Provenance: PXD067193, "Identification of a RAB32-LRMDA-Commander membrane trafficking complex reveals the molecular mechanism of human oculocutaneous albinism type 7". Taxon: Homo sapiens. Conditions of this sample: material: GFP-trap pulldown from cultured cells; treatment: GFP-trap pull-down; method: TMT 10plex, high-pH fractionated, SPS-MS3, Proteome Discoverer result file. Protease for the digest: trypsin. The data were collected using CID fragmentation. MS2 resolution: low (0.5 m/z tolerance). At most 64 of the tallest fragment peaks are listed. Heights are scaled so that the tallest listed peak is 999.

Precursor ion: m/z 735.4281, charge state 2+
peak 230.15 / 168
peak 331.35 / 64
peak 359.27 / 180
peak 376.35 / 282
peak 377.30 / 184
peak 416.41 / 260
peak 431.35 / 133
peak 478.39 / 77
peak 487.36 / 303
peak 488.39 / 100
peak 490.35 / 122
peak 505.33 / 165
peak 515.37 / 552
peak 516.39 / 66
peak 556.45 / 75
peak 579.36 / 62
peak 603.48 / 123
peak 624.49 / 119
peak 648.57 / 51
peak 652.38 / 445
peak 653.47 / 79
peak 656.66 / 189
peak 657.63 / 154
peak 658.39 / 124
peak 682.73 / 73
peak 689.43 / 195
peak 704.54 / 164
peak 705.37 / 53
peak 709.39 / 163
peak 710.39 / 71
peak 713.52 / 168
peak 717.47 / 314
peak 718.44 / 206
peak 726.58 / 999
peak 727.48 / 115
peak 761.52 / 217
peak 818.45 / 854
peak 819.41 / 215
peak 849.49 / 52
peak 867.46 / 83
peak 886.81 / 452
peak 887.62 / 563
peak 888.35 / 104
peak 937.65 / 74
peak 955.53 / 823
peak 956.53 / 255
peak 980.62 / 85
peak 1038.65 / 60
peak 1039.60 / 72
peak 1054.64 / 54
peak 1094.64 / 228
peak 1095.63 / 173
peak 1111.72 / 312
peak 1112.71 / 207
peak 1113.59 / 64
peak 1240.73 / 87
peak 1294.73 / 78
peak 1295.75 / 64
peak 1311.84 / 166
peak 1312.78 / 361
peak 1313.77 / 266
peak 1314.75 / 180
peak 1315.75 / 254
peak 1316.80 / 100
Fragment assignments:
y1: 376.35
y2: 490.35
y3: 603.48
y4: 704.54
y5: 761.52
y6: 818.45
y7: 955.53
y7 2+: 478.39
y8: 1054.64
y9: 1111.72
y9 2+: 556.45
b1: 359.27
b2: 416.41
b3: 515.37
b4: 652.38
b5: 709.39
b7: 867.46
b8: 980.62
b9: 1094.64
y7-H2O: 937.65
b7-H2O: 849.49
a1: 331.35
a3: 487.36
a4: 624.49
precursor-H2O 2+: 726.58
b3 M+1: 516.39
b4 M+1: 653.47
y4 M+1: 705.37
b5 M+1: 710.39
y6 M+1: 819.41
y7 M+1: 956.53
b9 M+1: 1095.63
y9 M+1: 1112.71
Candidate peptides:
- (+229.16)-EGVHGGTLNK(+229.16) (99%)
Theoretical neutral mass: 1468.8404 Da; Error: +0.9 ppm; Share of listed intensity explained: 60%; Bond coverage: 9 of 9; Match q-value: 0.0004; Protein: Isoform IIb of Profilin-2 (PFN2, P35080-2); Residues: 117-126; Protein's organism: Homo sapiens; Stretches of unproven order: none